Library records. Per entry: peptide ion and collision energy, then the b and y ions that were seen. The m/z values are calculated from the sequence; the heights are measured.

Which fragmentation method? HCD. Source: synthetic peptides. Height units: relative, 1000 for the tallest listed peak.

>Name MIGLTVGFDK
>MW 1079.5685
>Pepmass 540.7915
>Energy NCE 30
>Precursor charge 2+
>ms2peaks
147.113 = 30 y1
245.132 = 180 b2
262.140 = 40 y2
302.153 = 120 b3
409.208 = 30 y3
415.237 = 10 b4
466.230 = 120 y4
475.271 = 20 y9 2+
565.298 = 80 y5
666.346 = 210 y6
779.430 = 60 y7
836.451 = 1000 y8
949.535 = 140 y9

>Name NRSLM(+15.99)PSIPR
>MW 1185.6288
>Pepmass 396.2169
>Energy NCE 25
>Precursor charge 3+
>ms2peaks
175.119 = 30 y1
236.137 = 40 b4 2+
271.151 = 20 b2
272.172 = 110 y2
285.174 = 200 y5 2+
309.655 = 110 b5 2+
358.183 = 70 b3
358.692 = 20 y6 2+
385.256 = 110 y3
401.697 = 20 b7 2+
471.267 = 850 b4
569.341 = 1000 y5
618.303 = 180 b5

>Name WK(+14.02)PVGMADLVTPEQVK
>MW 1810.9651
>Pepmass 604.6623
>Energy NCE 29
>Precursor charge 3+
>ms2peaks
147.113 = 30 y1
246.181 = 20 y2
300.671 = 170 y5 2+
329.197 = 80 b2
351.195 = 110 y6 2+
357.194 = 10 b6 2+
374.240 = 60 y3
392.712 = 30 b7 2+
450.226 = 250 b8 2+
503.282 = 50 y4
506.768 = 80 b9 2+
525.318 = 30 b4
582.340 = 90 b5
600.335 = 730 y5
606.826 = 60 b11 2+
701.383 = 1000 y6
713.380 = 120 b6
784.417 = 80 b7
800.451 = 480 y7
899.444 = 640 b8
913.535 = 50 y8
1012.528 = 390 b9
1028.562 = 60 y9
1111.597 = 60 b10
1212.645 = 10 b11

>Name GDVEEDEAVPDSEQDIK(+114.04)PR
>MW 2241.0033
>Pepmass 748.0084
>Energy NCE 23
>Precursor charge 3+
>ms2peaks
175.119 = 20 y1
272.124 = 80 b3
272.172 = 100 y2
401.167 = 90 b4
514.310 = 90 y3
530.209 = 40 b5
627.394 = 30 y4
645.236 = 30 b6
649.820 = 1000 y10 2+
699.355 = 250 y11 2+
734.873 = 80 y12 2+
774.279 = 40 b7
799.394 = 30 y13 2+
845.316 = 80 b8
856.908 = 90 y14 2+
870.479 = 80 y6
921.429 = 110 y15 2+
944.384 = 150 b9
985.927 = 100 b17 2+
1298.634 = 310 y10

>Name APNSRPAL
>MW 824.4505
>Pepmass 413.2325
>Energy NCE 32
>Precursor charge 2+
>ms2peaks
132.102 = 80 y1
169.097 = 90 b2
300.192 = 70 y3
312.167 = 40 b6 2+
377.714 = 620 y7 2+
456.293 = 50 y4
526.273 = 40 b5
543.325 = 290 y5
623.326 = 50 b6
657.368 = 1000 y6
754.421 = 160 y7

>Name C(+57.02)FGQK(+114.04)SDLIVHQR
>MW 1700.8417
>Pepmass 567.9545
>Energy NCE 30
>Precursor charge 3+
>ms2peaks
175.119 = 140 y1
220.622 = 100 y3 2+
270.156 = 150 y4 2+
303.178 = 190 y2
308.106 = 190 b2
326.698 = 90 y5 2+
365.128 = 110 b3
383.240 = 100 y6 2+
440.236 = 710 y3
440.754 = 20 y7 2+
469.195 = 50 b7 2+
484.270 = 130 y8 2+
493.186 = 70 b4
525.737 = 80 b8 2+
539.305 = 1000 y4
605.339 = 240 y9 2+
652.389 = 380 y5
669.368 = 110 y10 2+
697.879 = 650 y11 2+
735.324 = 40 b5
765.473 = 150 y6
771.413 = 110 y12 2+
880.500 = 120 y7
937.383 = 80 b7
967.532 = 180 y8
1050.467 = 90 b8
1163.551 = 30 b9

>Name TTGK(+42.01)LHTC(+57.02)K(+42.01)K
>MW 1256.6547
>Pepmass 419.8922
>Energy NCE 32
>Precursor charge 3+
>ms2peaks
147.113 = 170 y1
203.103 = 180 b2
317.218 = 190 y2
358.181 = 190 y5 2+
414.723 = 150 y6 2+
477.249 = 240 y3
499.776 = 210 y7 2+
528.287 = 1000 y8 2+
543.314 = 20 b5
578.297 = 530 y4
578.811 = 390 y9 2+
680.373 = 20 b6
715.356 = 550 y5
828.440 = 330 y6
998.545 = 10 y7